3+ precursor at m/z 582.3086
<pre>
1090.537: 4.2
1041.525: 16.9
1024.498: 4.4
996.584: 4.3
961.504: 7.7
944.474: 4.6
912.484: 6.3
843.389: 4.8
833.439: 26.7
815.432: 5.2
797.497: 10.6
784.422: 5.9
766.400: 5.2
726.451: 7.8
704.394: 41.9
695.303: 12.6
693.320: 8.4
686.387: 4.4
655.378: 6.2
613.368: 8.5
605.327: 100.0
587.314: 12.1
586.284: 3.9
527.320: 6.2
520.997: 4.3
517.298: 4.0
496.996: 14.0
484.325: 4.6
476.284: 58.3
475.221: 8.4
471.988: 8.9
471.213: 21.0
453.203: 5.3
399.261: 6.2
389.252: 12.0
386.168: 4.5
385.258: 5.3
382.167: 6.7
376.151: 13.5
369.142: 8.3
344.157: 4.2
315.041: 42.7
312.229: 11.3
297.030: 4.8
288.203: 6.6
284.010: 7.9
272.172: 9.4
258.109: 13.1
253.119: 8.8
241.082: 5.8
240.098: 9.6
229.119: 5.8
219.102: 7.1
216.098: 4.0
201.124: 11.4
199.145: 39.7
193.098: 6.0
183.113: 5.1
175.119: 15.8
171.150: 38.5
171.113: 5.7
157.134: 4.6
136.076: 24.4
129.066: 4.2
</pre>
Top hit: VVLSQQEQEVESTLR (prob. 99%)
Chemical formula: C73H125N21O28
Precursor error: +2.1 ppm
Matched intensity: 62%
Cleavages seen: 13 of 14
Protein's organism: Homo sapiens
Order not shown by the fragments: none
Fragment matches: 171.150: a2, 175.119: y1, 183.113: int LS-H2O, 199.145: b2, 201.124: int LS, 216.098: int SQ, 229.119: int EV, 240.098: int QE-H2O, 258.109: int QE, 288.203: y2, 312.229: b3, 344.157: int SQQ, 386.168: int QQE, 389.252: y3, 399.261: b4, 476.284: y4, 527.320: b5, 587.314: y5-H2O, 605.327: y5, 655.378: b6, 686.387: y6-H2O, 704.394: y6, 784.422: b7, 815.432: y7-H2O, 833.439: y7, 912.484: b8, 944.474: y8-NH3, 961.504: y8, 1024.498: b9-NH3, 1041.525: b9, 1090.537: y9

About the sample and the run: Organism: Homo sapiens. Peptides were produced with trypsin as the protease. The technique used to fragment the peptides was HCD.